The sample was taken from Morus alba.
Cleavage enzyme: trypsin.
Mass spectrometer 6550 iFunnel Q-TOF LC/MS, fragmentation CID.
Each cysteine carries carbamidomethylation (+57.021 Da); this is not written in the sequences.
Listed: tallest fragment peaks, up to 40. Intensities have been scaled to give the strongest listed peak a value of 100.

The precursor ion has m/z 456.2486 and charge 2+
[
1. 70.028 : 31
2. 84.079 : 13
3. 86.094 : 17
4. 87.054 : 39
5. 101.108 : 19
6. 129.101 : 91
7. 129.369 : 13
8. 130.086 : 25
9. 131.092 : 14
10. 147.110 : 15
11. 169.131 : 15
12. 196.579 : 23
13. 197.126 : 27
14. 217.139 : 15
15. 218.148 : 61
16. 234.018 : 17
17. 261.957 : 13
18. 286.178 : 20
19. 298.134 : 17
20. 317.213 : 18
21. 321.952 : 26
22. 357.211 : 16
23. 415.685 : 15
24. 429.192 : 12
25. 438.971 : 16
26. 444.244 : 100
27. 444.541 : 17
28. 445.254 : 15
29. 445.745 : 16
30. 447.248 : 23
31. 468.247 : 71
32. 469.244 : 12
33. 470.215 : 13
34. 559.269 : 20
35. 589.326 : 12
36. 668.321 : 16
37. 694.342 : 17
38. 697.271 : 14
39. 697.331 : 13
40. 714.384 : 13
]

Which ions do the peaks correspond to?
147.110 y1 +K | 218.148 y2 +A | 444.244 y4 +PE | 559.269 y5 +D | 468.247 b4 | 694.342 b6 +PE | 129.101 y1-H2O | 130.086 y1-NH3 | 197.126 a2 | 447.248 precursor-H2O 2+ | 357.211 int. IKD | 86.094 imm. L/I | 101.108 imm. K

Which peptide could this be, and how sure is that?
[Gln->pyro-Glu]-QIKDPEAK (almost certain, 98%)

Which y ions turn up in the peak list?
y1, y2, y4 and y5.